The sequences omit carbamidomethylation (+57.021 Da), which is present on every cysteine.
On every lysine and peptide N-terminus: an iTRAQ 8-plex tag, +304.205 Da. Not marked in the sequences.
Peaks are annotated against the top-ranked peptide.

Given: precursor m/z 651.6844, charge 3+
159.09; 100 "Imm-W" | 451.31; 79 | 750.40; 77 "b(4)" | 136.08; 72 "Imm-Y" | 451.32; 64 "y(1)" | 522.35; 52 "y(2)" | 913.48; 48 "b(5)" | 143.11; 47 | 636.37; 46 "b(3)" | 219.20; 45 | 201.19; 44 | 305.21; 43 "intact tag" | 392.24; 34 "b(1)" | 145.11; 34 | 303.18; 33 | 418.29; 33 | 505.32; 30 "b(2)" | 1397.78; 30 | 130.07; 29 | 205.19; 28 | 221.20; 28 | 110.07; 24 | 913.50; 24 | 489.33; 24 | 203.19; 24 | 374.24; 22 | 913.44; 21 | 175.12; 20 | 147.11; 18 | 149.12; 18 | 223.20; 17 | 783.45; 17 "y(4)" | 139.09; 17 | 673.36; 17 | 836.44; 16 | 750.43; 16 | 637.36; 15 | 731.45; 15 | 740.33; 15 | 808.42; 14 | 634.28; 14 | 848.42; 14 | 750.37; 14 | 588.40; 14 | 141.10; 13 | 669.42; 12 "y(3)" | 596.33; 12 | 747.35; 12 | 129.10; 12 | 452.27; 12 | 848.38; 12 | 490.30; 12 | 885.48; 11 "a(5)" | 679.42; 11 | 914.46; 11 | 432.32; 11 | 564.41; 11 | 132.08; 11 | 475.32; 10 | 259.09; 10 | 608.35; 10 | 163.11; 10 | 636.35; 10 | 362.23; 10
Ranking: {"SIMNYWANFAK": 0.99}
Mods: only the fixed ones
Theoretical neutral mass: 1952.0440 Da
Mass error: -6.4 ppm
Matched intensity: 37%
Bonds covered: 9 of 10
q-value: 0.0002
Protein: Cholinesterase (BCHE, O62760)
Observed mass: 1952.031 Da

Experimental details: The sample originates from Felis catus. Conditions of this sample: time: 7 days post-infection. Digestion enzyme: trypsin. Recorded on TripleTOF 5600.